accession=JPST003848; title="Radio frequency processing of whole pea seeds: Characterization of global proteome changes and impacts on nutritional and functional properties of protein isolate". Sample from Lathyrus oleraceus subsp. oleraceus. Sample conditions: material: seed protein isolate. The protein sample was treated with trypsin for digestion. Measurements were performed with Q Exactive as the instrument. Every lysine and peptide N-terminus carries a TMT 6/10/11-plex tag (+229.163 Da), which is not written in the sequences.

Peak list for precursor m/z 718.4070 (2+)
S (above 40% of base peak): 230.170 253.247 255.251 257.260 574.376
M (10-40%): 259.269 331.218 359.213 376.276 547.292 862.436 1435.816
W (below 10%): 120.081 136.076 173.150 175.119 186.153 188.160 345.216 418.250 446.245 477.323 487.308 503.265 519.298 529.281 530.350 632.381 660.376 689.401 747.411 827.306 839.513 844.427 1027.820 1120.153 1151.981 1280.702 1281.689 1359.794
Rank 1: ESTLSDPTK
ID confidence: 99%
Modifications: only the fixed ones
Monoisotopic mass: 1434.7972 Da
Matched intensity: 44%
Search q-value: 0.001
Source protein: Variant 3, Phenylcoumaran benzylic ether reductase Betv6 (KIW84_050533, A0A9D5A9G6)
Protein positions: 37-45
Protein's organism: Pisum sativum
Order not shown by the fragments: none
Labelled peaks: tag ion 230.170, a1 331.218, b1 359.213, y1 376.276, a2 418.250, b2 446.245, y2 477.323, a3 519.298, b3-18 529.281, b3 547.292, y3 574.376, a4 632.381, b4 660.376, y4 689.401, b5 747.411, b6-18 844.427, b6 862.436